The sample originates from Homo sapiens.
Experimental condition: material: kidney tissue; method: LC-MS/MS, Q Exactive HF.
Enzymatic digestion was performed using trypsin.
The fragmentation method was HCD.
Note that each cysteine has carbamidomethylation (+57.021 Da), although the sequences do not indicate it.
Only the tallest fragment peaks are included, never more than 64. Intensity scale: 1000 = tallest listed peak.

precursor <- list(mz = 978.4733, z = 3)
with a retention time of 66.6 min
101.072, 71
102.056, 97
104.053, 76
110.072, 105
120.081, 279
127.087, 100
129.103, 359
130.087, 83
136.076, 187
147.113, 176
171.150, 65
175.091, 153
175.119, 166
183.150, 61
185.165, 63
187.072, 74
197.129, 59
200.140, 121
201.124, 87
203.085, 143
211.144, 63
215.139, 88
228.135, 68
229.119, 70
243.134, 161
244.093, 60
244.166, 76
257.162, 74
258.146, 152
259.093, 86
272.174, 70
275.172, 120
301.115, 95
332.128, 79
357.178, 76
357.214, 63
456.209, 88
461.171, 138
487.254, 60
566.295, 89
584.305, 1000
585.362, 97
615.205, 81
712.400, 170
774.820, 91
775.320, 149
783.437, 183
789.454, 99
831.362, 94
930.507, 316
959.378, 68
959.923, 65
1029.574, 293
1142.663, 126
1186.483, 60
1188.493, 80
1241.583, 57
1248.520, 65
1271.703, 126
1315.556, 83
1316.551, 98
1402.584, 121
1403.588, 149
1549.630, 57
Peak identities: 584.305 -> y5; 129.103 -> y1-H2O; 930.507 -> y8; 1029.574 -> y9; 120.081 -> immonium F; 783.437 -> y7; 147.113 -> y1; 712.400 -> y6; 243.134 -> int LE; 175.091 -> a2; 258.146 -> y2-NH3; 775.320 -> b14^2+ isotope; 203.085 -> b2; 461.171 -> b4; 1142.663 -> y10; 1271.703 -> y11; 200.140 -> int AK; 275.172 -> y2; 102.056 -> immonium E; 301.115 -> int GEN; 831.362 -> b15^2+; 774.820 -> b14^2+; 566.295 -> y5-H2O; 215.139 -> int LE-CO; 201.124 -> int DL-CO; 259.093 -> int EE; 130.087 -> y1-NH3; 332.128 -> b3; 104.053 -> immonium M; 357.178 -> int ENI; 187.072 -> int EG; 257.162 -> y2-H2O; 101.072 -> immonium Q; 229.119 -> int DL; 228.135 -> int NI; 1248.520 -> b11; 357.214 -> int KDL; 244.093 -> int EN; 487.254 -> y4
Possible peptides:
1) AMEEMNGKDLEGENIEIVFAKPPDQK selected as M+1 (90%)
Monoisotopic mass: 2931.3994 Da | Share of listed intensity explained: 72% | Bond coverage: 15 of 25 | Source protein: Heterogeneous nuclear ribonucleoprotein Q (SYNCRIP, O60506)